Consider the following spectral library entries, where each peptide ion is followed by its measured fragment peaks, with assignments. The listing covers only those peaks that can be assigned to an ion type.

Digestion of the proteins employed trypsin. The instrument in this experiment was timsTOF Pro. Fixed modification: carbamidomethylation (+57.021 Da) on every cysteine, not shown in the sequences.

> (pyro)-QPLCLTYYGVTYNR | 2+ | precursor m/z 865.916
(209.090,4) (b2)
(265.115,5) (int(TY))
(274.119,4) (int(LC))
(289.166,4) (y2)
(294.179,3) (a3)
(357.158,4) (int(CLT-H2O))
(375.170,7) (int(CLT))
(452.223,18) (y3)
(454.212,16) (a4)
(482.207,50) (b4)
(488.251,4) (int(LCLT))
(553.273,47) (y4)
(567.295,5) (a5)
(595.294,16) (b5)
(625.307,3) (y10++)
(652.335,20) (y5)
(678.325,75) (b6-H2O)
(696.336,34) (b6)
(709.360,100) (y6)
(753.363,4) (y12-NH3++)
(855.411,3) (y7-NH3)
(872.423,78) (y7)
(1022.465,6) (b8)
(1035.485,60) (y8)
(1118.537,2) (y9-H2O)
(1119.503,4) (y9-NH3)
(1119.533,2) (y9-H2O isotope)
(1136.532,65) (y9)
(1231.589,2) (y10-H2O)
(1249.620,5) (y10)
(1409.650,5) (y11)
Estimated confidence: very high, 99%

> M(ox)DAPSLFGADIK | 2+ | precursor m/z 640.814
(260.196,3) (y2)
(263.068,7) (b2)
(270.107,8) (b3-CH4SO)
(298.176,1) (int(PSL))
(306.109,1) (a3)
(316.094,5) (b3-H2O)
(334.103,19) (b3)
(375.221,4) (y3)
(391.160,8) (int(FGAD))
(446.259,2) (y4)
(503.281,21) (y5)
(603.274,1) (a6)
(631.272,1) (b6)
(632.338,2) (y6-H2O)
(650.348,29) (y6)
(763.431,13) (y7)
(832.448,1) (y8-H2O)
(850.464,22) (y8)
(929.507,7) (y9-H2O)
(947.517,100) (y9)
(1018.556,5) (y10)
(1133.587,2) (y11)
Estimated confidence: very high, 99%

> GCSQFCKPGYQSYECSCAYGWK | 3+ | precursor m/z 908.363
(218.056,2) (b2)
(305.089,4) (b3)
(390.213,11) (y3)
(415.136,3) (b4-H2O)
(436.200,5) (int(FCK))
(446.203,4) (int(PGYQ))
(478.204,2) (int(AYGW))
(516.208,5) (y8++)
(552.223,3) (a5)
(553.273,10) (y4)
(580.217,9) (b5)
(691.787,7) (b12-H2O++)
(700.788,6) (b12++)
(740.244,8) (b6)
(769.801,6) (y12++)
(784.338,8) (y6)
(846.842,8) (b14++)
(868.339,8) (b7)
(871.370,19) (y7)
(926.861,4) (b15++)
(1031.404,9) (y8)
(1136.950,4) (y18-H2O++)
(1160.446,19) (y9)
(1185.480,12) (b10)
(1313.528,7) (b11)
(1323.507,15) (y10)
(1382.559,10) (b12-H2O)
(1410.543,15) (y11)
(1545.625,11) (b13-H2O)
(1855.736,25) (y15)
(1983.827,18) (y16)
(2125.837,6) (y17-H2O)
(2143.858,33) (y17)
(2290.927,62) (y18)
(2401.964,6) (y19-NH3)
(2418.994,25) (y19)
(2487.998,13) (y20-H2O)
(2506.017,73) (y20)
(2723.080,100) (p)
Estimated confidence: very high, 99%

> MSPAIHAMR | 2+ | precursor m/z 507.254
(209.103,3) (int(HA))
(219.079,2) (b2)
(257.630,9) (y4++)
(306.158,2) (y2)
(314.171,13) (y5++)
(322.185,3) (int(AIH))
(349.687,4) (y6++)
(360.167,7) (y3-NH3)
(369.162,2) (b4-H2O)
(377.195,20) (y3)
(393.225,5) (int(AIHA))
(441.732,3) (y8++)
(490.274,6) (int(PAIHA))
(497.226,14) (y4-NH3)
(514.252,70) (y4)
(610.315,3) (y5-NH3)
(621.315,4) (int(PAIHAM))
(627.337,81) (y5)
(681.349,3) (y6-NH3)
(698.375,100) (y6)
(795.429,90) (y7)
(882.454,24) (y8)
Estimated confidence: very high, 99%

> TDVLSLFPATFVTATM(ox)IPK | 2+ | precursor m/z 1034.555
(316.149,12) (b3)
(411.223,2) (b4-H2O)
(429.232,13) (b4)
(461.275,3) (int(LSLF))
(498.254,38) (b5-H2O)
(516.263,29) (b5)
(601.354,13) (a6)
(605.328,7) (y5)
(611.338,49) (b6-H2O)
(617.329,5) (int(PATFVT))
(629.350,30) (b6)
(638.340,2) (y12-NH3++)
(676.370,5) (y6)
(748.422,16) (a7)
(758.406,28) (b7-H2O)
(776.415,63) (b7)
(811.431,3) (y15-H2O++)
(876.482,15) (y8)
(959.552,3) (y9-CH4SO)
(1023.552,8) (y9)
(1124.602,5) (y10)
(1131.636,2) (y11-CH4SO)
(1195.629,2) (y11)
(1228.693,6) (y12-CH4SO)
(1292.690,100) (y12)
(1439.756,43) (y13)
(1639.882,3) (y15)
Estimated confidence: very high, 99%